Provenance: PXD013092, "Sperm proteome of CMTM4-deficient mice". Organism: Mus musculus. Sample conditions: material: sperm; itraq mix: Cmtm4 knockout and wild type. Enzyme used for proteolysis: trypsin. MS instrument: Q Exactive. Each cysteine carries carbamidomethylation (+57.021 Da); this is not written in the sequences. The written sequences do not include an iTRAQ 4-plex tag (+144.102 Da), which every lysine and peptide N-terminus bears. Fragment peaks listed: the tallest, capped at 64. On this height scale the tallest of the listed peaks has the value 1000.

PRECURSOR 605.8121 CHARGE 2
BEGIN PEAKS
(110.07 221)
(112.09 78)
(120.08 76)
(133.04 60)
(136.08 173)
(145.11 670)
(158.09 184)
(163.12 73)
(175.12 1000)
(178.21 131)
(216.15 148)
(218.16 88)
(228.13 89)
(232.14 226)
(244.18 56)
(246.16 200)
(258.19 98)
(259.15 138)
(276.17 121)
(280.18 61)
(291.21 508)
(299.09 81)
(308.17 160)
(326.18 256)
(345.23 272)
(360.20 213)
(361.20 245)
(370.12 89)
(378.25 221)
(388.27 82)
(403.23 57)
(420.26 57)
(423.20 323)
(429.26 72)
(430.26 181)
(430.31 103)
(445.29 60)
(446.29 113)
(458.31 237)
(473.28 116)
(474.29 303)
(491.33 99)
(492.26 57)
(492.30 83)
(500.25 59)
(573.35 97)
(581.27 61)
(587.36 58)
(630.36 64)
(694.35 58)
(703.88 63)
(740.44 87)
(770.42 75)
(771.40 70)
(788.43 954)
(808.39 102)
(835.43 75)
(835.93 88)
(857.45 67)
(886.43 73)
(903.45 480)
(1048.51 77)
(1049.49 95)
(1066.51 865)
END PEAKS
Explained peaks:
- 175.12: y1 +R
- 403.23: y3 +LD
- 630.36: y5 +LN
- 788.43: y7 +GT
- 903.45: y8 +N(+0.98)
- 308.17: b1 +Y
- 423.20: b2 +N(+0.98)
- 581.27: b4 +GT
- 694.35: b5 +L
- 808.39: b6 +N
- 158.09: y1-NH3
- 500.25: y4-NH3
- 770.42: y7-H2O
- 771.40: y7-NH3
- 886.43: y8-NH3
- 280.18: a1
- 112.09: immonium R-NH3
- 136.08: immonium Y
- 145.11: whole tag
Suggested sequence: YN(+0.98)GTLNLDR, very strong
Formula: C49[13C]3H83N14[15N]O18
Precursor error: -1.2 ppm
Share of listed intensity explained: 41%
Neutral mass: 1209.610 Da